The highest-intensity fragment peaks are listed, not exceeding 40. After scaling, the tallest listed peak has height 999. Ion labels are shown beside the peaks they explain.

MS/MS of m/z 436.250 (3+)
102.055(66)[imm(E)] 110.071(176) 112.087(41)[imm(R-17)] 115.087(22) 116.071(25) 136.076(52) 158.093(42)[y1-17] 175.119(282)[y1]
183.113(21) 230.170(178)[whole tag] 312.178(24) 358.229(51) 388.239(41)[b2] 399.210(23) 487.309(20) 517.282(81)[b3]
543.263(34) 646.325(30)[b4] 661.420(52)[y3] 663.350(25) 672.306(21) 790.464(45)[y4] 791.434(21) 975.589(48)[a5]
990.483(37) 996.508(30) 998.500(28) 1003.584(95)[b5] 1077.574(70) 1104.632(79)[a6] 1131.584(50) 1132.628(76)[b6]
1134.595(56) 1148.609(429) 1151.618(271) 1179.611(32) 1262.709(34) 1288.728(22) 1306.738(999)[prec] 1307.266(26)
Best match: (tmt)-GTEEK(tmt)ER
Conf.: confident, 99%
Monoisotopic mass: 1305.7294 Da | Explained intensity: 57% | Cleavages seen: 5 of 6 | Order not fixed by the main ion series: G1-T2

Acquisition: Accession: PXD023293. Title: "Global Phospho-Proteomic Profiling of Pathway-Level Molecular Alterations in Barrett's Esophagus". Biological source: Homo sapiens. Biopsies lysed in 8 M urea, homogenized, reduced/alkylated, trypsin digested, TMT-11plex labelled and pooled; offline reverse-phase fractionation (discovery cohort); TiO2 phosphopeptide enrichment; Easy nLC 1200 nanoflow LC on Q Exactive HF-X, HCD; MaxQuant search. The sample: material: esophageal biopsy; multiplexed: Barrett's esophagus, paired adjacent normal and non-Barrett's control biopsies. Proteins were proteolysed with trypsin. MS instrument: Q Exactive HF-X. Peaks come from MaxQuant's processed lists, in which most multiply charged fragments are given as 1+.